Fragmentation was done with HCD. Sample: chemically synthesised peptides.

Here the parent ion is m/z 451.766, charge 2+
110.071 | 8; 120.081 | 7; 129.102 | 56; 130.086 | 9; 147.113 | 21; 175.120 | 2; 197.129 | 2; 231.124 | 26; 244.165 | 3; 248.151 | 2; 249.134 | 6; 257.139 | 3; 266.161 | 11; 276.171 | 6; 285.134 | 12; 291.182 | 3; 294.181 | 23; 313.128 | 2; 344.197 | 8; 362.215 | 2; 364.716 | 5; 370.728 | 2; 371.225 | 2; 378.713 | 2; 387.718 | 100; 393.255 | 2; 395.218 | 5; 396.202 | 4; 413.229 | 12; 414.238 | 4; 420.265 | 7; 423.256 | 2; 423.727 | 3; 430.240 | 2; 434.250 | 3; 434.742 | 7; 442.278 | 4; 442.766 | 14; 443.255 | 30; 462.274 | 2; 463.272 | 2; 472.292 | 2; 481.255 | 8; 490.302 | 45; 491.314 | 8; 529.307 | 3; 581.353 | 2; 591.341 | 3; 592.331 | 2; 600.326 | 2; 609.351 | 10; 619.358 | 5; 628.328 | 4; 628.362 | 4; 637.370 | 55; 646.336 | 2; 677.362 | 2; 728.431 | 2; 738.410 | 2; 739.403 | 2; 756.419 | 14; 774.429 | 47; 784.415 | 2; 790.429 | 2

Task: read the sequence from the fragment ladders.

Neutral precursor mass: 901.517 Da, from m/z 451.766 at charge 2+.

With water plus a proton (19.018) as the starting point, the y ladder from the C-terminus reads:
y1 147.113: +128.095 = K
y2 294.181: +147.068 = F
y4 490.302: +196.121 = a gap (could be P + V, in either order)
y5 637.370: +147.068 = F
y6 774.429: +137.059 = H
The last y ion falls 128.10 short of MH+, which corresponds to K

b ladder from the N-terminus, baseline proton = 1.007:
b2 266.161: +265.154 = a gap (could be H + K, in either order)
b3 413.229: +147.068 = F
b5 609.351: +196.122 = a gap (could be P + V, in either order)
b6 756.419: +147.068 = F
The whole peptide (MH+ - H2O) lies 128.10 above the last b ion, matching K

Sequence with mass gaps: KHF[196.122 Da]FK.

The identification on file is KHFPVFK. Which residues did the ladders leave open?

196.122: PV, 196.121 by calculation
The whole peptide comes to 901.517 Da, against 901.517 measured.

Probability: 99%
Matched peaks: immonium H 110.071, immonium F 120.081, y1-H2O 129.102, y1-NH3 130.086, y1 147.113, PV internal 197.129, b2-H2O 248.151, b2-NH3 249.134, HF-CO internal 257.139, b2 266.161, y2-H2O 276.171, HF internal 285.134, y2 294.181, FPV internal 344.197, b6(2+) 378.713, y6(2+) 387.718, b3-H2O 395.218, b3-NH3 396.202, b3 413.229, prec-NH3(2+) 443.255, y4-H2O 472.292, HFPV internal 481.255, y4 490.302, a5 581.353, b5-H2O 591.341, b5 609.351, y5 637.370, b6-H2O 738.410, b6 756.419, y6 774.429